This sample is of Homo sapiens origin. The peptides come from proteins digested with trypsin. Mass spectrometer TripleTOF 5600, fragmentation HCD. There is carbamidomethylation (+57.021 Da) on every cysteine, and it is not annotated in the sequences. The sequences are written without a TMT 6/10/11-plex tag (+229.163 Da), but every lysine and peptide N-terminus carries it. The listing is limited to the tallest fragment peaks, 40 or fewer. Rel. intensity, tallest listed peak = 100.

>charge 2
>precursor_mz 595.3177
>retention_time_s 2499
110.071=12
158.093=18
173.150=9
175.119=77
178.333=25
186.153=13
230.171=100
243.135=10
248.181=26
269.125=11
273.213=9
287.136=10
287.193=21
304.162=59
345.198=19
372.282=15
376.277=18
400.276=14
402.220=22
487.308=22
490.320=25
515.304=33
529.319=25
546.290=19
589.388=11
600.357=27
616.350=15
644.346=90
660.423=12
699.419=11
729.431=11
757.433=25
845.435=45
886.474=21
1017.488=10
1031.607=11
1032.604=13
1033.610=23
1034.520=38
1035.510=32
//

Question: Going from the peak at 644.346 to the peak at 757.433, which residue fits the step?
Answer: The step is 113.087; leucine or isoleucine (L/I) has residue mass 113.084 and matches it.

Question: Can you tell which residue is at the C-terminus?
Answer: Arginine, symbol R.

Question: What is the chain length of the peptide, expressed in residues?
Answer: Its length is 8 residues.

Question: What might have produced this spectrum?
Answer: DGIEIEER
Confidence in the match: 0.99

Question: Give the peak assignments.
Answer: 158.093 y1-NH3, 175.119 y1, 230.171 whole tag, 243.135 internal-IE, 287.136 y2-NH3, 304.162 y2, 345.198 b1, 402.220 b2, 487.308 a3, 515.304 b3, 546.290 y4, 616.350 a4, 644.346 b4, 729.431 a5, 757.433 b5, 845.435 y7, 886.474 b6
Likely also present: GIEAVGGK/2 at m/z 594.87, with 376.277 y1, 400.276 b2, 490.320 y3, 529.319 b3, 589.388 y4, 600.357 b4, 660.423 y5